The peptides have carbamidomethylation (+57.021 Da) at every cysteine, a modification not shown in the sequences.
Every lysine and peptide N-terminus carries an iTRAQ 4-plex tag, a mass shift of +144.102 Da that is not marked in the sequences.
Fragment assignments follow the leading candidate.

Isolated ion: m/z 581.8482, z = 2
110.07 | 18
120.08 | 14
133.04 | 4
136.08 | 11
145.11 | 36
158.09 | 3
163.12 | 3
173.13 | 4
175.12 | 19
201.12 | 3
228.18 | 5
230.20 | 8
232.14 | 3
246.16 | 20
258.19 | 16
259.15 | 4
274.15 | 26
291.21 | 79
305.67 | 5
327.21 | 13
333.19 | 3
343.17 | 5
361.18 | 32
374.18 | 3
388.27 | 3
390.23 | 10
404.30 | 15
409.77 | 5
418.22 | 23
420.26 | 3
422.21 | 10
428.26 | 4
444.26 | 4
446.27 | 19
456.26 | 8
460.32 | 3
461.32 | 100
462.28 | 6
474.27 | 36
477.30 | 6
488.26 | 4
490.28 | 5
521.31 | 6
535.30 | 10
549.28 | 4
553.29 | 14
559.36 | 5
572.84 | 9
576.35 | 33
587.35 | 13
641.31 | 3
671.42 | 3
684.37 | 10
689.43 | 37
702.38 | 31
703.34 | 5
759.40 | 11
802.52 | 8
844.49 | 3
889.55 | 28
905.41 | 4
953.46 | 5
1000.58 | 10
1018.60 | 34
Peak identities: 461.32 is y3+ | 291.21 is y1+ | 689.43 is y5+ | 474.27 is b3+ | 145.11 is whole tag | 576.35 is y4+ | 361.18 is b2+ | 702.38 is b5+ | 889.55 is y7+ | 274.15 is b1+ | 246.16 is a1+ | 446.27 is a3+ | 404.30 is y2+ | 587.35 is b4+ | 759.40 is b6+ | 684.37 is b5-H2O+ | 572.84 is parent-H2O++ | 802.52 is y6+ | 456.26 is b3-H2O+ | 343.17 is b2-H2O+ | 173.13 is int SL-CO | 201.12 is int SL | 671.42 is y5-H2O+ | 333.19 is a2+
Sequence: ESLIDGIK - 0.50; ESILDGLK - 0.50

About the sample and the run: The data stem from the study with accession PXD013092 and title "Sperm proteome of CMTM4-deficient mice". The sample was sourced from Mus musculus. Recorded for this sample: material: sperm; itraq mix: Cmtm4 knockout and wild type. Proteins were subjected to digestion with trypsin. Measurements were performed with Q Exactive as the instrument.